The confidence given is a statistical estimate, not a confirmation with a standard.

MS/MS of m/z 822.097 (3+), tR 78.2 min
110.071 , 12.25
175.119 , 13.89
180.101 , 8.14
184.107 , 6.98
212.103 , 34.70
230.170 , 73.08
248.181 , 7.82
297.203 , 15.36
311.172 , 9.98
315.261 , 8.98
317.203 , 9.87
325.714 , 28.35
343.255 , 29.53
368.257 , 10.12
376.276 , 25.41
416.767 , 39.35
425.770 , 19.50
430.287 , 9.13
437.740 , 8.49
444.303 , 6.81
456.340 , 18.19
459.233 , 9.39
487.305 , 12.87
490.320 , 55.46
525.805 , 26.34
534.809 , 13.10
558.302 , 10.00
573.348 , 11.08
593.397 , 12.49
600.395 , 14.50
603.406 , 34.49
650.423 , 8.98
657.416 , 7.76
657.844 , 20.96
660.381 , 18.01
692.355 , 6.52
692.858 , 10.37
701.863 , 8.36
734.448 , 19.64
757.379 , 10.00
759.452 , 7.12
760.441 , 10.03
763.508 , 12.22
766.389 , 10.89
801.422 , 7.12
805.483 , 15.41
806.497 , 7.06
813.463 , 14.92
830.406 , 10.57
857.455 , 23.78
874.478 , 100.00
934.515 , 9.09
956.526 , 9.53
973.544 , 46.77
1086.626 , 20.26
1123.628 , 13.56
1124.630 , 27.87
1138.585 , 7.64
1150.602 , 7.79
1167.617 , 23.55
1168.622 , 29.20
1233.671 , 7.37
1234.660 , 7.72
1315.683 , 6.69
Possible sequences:
1) (+229.16)-LIHGLSMSMDSEEAMINK(+229.16): firm, 99%
Mods: a TMT 6/10/11-plex tag on the N-terminus and a TMT 6/10/11-plex tag on K18 | Matched intensity: 46% | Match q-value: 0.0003 | Observed mass: 2463.269 Da
Interpreted peaks: y1 at 376.276; y2 at 490.320; y3 at 603.406; y4 at 734.448; y5 at 805.483; y8 at 1150.602; b1 at 343.255; b2 at 456.340; b3 at 593.397; b3 2+ at 297.203; b4 at 650.423; b4 2+ at 325.714; b5 at 763.508; b6 2+ at 425.770; b8 2+ at 534.809; b10 2+ at 657.844; b13 2+ at 830.406; b6-H2O 2+ at 416.767; b8-H2O 2+ at 525.805; b11-H2O 2+ at 692.355; a1 at 315.261; immonium H at 110.071; cleaved tag at 230.170; b11-H2O 2+ isotope at 692.858

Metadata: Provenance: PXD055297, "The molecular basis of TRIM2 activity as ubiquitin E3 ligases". Organisms in this study: Homo sapiens and Mus musculus. Conditions of this sample: method: TMT isobaric labelling, high pH reversed-phase fractionation, nanoLC-MS/MS DDA; fraction: fraction 3. Proteolysis was carried out with trypsin. MS/MS fragmentation: HCD.